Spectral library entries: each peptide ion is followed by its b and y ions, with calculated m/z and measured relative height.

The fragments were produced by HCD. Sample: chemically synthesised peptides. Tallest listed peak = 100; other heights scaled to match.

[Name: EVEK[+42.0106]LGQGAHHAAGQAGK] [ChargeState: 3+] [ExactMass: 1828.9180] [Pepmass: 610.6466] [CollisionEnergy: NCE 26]
#mass/charge,RA,annotation
229.118,9,b2
275.171,1,y3
358.161,1,b3
370.196,1,y8++
438.725,3,y9++
474.244,1,y10++
502.755,12,y11++
528.266,4,b4
531.289,1,y6
566.784,5,y12++
595.295,100,y13++
602.326,3,y7
641.350,3,b5
651.837,66,y14++
736.889,29,y15++
739.385,2,y8
801.411,41,y16++
850.945,1,y17++

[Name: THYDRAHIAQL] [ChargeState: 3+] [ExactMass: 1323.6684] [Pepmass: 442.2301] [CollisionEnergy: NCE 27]
#mass/charge,RA,annotation
132.102,20,y1
239.114,18,b2
260.160,5,y2
402.177,1,b3
441.204,100,b7++
497.746,44,b8++
517.204,1,b4
533.265,74,b9++
543.788,3,y9++
597.294,30,b10++
612.318,1,y10++
744.342,3,b6
881.401,15,b7
1065.522,2,b9

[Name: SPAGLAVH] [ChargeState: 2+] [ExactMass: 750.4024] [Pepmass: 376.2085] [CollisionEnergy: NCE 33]
#mass/charge,RA,annotation
156.077,100,y1
185.092,24,b2
255.145,22,y2
256.129,5,b3
313.151,2,b4
326.182,10,y3
332.692,23,y7++
426.235,2,b5
439.266,4,y4
496.288,22,y5
567.325,31,y6
664.378,1,y7